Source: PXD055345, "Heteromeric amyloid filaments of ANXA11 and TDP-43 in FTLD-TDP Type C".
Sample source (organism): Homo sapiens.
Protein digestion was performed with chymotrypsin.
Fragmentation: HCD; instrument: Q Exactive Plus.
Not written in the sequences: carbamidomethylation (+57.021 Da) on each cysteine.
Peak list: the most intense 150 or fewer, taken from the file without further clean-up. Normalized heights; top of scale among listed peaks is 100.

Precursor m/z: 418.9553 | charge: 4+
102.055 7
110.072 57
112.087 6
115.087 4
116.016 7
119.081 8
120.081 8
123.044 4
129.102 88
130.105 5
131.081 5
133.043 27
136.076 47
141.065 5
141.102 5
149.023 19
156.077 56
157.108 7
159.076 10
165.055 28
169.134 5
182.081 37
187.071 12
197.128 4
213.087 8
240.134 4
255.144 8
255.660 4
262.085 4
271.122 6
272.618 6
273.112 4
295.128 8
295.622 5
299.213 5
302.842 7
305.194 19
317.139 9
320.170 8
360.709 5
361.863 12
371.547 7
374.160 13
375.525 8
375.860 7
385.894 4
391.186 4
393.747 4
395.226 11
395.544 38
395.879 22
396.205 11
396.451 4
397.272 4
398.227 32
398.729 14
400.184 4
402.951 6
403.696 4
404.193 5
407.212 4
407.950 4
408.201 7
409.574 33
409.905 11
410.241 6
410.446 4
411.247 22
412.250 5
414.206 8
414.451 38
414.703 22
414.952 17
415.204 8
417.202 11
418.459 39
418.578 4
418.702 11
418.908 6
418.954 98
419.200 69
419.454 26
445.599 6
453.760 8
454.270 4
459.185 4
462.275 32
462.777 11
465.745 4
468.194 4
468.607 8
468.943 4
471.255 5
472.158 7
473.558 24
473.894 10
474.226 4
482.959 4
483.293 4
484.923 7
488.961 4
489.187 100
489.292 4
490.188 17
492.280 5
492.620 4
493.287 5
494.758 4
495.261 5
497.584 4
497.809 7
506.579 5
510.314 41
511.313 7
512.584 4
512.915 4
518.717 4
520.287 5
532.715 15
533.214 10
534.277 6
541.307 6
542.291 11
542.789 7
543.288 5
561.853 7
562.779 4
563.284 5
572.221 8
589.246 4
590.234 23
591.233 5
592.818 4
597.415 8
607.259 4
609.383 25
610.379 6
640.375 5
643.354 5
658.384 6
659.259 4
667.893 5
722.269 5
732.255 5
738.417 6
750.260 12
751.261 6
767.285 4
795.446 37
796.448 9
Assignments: 156.077 (y1 +H); 255.144 (y2 +V); 411.247 (y3 +R); 510.314 (y4 +V); 255.660 (y4++); 609.383 (y5 +V); 305.194 (y5++); 738.417 (y6 +E); 795.446 (y7 +G); 398.227 (y7++); 462.275 (y8++ +K); 542.291 (y9++ +C); 361.863 (y9+++); 592.818 (y10++ +T); 395.544 (y10+++); 317.139 (b2 +RC); 374.160 (b3 +G); 489.187 (b4 +D); 590.234 (b5 +T); 295.622 (b5++); 750.260 (b6 +C); 468.194 (b8++ +KG); 532.715 (b9++ +E); 473.558 (b12+++ +VVR); 506.579 (b13+++ +V); 360.709 (y6-H2O++); 453.760 (y8-NH3++); 472.158 (b4-NH3); 572.221 (b5-H2O); 732.255 (b6-H2O); 459.185 (b8-H2O++); 722.269 (a6); 414.451 (p-H2O++++); 414.703 (p-NH3++++); 418.954 (p++++); 159.076 (int(GE-CO)); 187.071 (int(GE)); 262.085 (int(TC)); 102.055 (imm. E); 110.072 (imm. H); 112.087 (imm. R-NH3); 133.043 (imm. C(cam)); 395.879 (y10+++ isotope); 398.729 (y7++ isotope); 412.250 (y3 isotope); 414.952 (p-NH3++++ isotope); 415.204 (p-NH3++++ 2nd isotope); 462.777 (y8++ isotope); 473.894 (b12+++ isotope); 474.226 (b12+++ 2nd isotope); 490.188 (b4 isotope); 511.313 (y4 isotope); 533.214 (b9++ isotope); 542.789 (y9++ isotope); 543.288 (y9++ 2nd isotope); 591.233 (b5 isotope); 751.261 (b6 isotope); 796.448 (y7 isotope)
Leading candidate: RCGDTCKGEVVRVH
Posterior probability: 99%
Next best: none
Theoretical neutral mass: 1671.7933 Da
Share of listed intensity explained: 55%
Bond coverage: 12 of 13
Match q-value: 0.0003
Organism: Homo sapiens
Precursor neutral mass: 1671.792 Da
Order not fixed by the main ion series: R1-C2